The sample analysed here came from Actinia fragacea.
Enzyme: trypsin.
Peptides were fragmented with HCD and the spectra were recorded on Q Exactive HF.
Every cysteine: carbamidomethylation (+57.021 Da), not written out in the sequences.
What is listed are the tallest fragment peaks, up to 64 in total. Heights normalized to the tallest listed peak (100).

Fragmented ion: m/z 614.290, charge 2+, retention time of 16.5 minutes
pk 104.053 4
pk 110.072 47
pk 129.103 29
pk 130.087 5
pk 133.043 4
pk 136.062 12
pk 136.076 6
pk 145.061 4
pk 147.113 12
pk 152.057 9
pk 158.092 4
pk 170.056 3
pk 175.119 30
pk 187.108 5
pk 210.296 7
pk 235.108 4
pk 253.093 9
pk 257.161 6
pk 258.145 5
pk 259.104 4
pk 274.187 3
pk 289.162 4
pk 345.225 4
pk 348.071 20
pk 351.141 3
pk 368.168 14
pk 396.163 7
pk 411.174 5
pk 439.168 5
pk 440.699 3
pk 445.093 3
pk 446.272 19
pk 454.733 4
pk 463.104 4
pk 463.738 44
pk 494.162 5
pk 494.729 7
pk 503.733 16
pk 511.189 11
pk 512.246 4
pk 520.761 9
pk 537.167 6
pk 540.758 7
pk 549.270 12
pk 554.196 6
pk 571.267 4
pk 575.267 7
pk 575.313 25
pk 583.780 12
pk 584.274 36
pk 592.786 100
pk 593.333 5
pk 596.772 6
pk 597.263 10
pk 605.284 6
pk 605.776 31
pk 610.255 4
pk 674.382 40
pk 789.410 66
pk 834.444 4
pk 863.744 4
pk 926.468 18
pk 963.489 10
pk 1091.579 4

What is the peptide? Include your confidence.
[Carbamyl]-SGNHDVETAVR
Match probability: 0.90

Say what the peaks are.
175.119: y1 +R, 274.187: y2 +V, 345.225: y3 +A, 446.272: y4 +T, 575.313: y5 +E, 674.382: y6 +V, 789.410: y7 +D, 926.468: y8 +H, 463.738: y8^2, 520.761: y9^2 +N, 549.270: y10^2 +G, 439.168: b4, 554.196: b5 +D, 158.092: y1-NH3, 257.161: y2-NH3, 454.733: y8-H2O^2, 512.246: y9-NH3^2, 540.758: y10-NH3^2, 170.056: b2-H2O, 537.167: b5-NH3, 411.174: a4, 605.284: precursor-H2O^2, 605.776: precursor-NH3^2, 253.093: int(HD), 110.072: imm H